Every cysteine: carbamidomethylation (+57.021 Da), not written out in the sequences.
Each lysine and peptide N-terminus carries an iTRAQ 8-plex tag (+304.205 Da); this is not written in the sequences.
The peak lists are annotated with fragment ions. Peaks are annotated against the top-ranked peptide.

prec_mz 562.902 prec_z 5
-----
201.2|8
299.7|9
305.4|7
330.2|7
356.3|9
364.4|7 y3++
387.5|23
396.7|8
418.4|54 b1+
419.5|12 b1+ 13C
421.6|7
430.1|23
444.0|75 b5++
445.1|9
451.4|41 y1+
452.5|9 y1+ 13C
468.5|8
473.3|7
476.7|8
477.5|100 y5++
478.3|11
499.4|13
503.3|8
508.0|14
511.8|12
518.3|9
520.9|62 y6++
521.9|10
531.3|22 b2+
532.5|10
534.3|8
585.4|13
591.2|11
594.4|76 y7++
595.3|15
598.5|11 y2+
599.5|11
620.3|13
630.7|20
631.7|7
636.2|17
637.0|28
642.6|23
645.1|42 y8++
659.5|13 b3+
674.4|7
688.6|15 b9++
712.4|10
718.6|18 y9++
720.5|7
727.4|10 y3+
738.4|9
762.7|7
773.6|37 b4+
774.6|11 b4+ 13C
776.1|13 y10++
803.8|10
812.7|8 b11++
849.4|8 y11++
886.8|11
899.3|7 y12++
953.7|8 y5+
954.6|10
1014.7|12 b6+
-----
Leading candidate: ILQNIQVFDFTFSPEEM(+15.99)K, 99%
Mods: oxidation on M17 | Explained intensity: 59% | Bond coverage: 16 of 17 | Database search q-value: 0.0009 | Observed mass: 2809.474 Da | Order taken from the database: P14-E15

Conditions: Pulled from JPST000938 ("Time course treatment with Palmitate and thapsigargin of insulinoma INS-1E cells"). The sample originates from Rattus rattus. Sample details: material: INS-1E insulinoma cells; strain: INS-1E. The sample was digested using trypsin. Peptides were fragmented with CID and the spectra were recorded on LTQ Orbitrap Velos. Fragment tolerance: 0.5 m/z.